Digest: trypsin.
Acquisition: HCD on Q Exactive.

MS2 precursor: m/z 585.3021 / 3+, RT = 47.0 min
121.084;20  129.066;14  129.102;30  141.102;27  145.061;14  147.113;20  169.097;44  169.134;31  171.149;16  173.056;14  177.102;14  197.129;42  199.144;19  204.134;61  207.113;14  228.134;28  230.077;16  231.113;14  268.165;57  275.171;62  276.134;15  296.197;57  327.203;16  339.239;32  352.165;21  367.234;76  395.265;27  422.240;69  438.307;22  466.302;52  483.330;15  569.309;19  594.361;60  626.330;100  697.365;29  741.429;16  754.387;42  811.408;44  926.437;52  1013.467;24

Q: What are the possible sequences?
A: APVVVQFSN[Deamidated]GGAGFFAGK
Posterior probability: 99%

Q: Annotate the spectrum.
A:
129.066,int. GA
129.102,y1-H2O
141.102,a2
145.061,int. N[Deamidated]G-CO
147.113,y1
169.097,b2
169.134,int. PV-CO
171.149,int. VV-CO
173.056,int. N[Deamidated]G
197.129,int. PV
199.144,int. VV
204.134,y2
228.134,int. VQ
230.077,int. N[Deamidated]GG
268.165,b3
275.171,y3
276.134,int. QF
296.197,int. PVV
327.203,int. VVQ
339.239,a4
352.165,int. GFF
367.234,b4
395.265,int. PVVV
422.240,y4
438.307,a5
466.302,b5
569.309,y5
594.361,b6
626.330,y6
697.365,y7
741.429,b7
754.387,y8
811.408,y9
926.437,y10
1013.467,y11

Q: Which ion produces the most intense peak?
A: At m/z 626.330: y6, corresponding to the last 6 residues (GFFAGK), charge 1+.

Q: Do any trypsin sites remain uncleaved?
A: None were missed.